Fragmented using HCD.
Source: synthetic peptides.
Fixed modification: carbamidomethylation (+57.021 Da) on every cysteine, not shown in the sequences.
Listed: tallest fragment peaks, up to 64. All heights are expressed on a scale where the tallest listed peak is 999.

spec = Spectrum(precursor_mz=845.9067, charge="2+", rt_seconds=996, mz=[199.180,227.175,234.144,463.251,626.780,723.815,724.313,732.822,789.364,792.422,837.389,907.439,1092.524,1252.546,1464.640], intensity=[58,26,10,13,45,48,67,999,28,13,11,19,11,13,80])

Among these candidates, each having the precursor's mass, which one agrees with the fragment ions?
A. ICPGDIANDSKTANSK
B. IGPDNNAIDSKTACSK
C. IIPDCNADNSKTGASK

Answer: C
b and y ions matched to peaks: 2 for A, 2 for B and 11 for C.

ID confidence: 99%
Marked peaks: 234.144 [y2] | 463.251 [y5] | 792.422 [y8] | 907.439 [y9] | 1092.524 [y11] | 1252.546 [y12] | 626.780 [y12²⁺] | 1464.640 [y14] | 732.822 [y14²⁺] | 789.364 [y15²⁺] | 227.175 [b2] | 723.815 [y14-H2O²⁺] | 724.313 [y14-NH3²⁺] | 199.180 [a2] | 837.389 [p-NH3²⁺]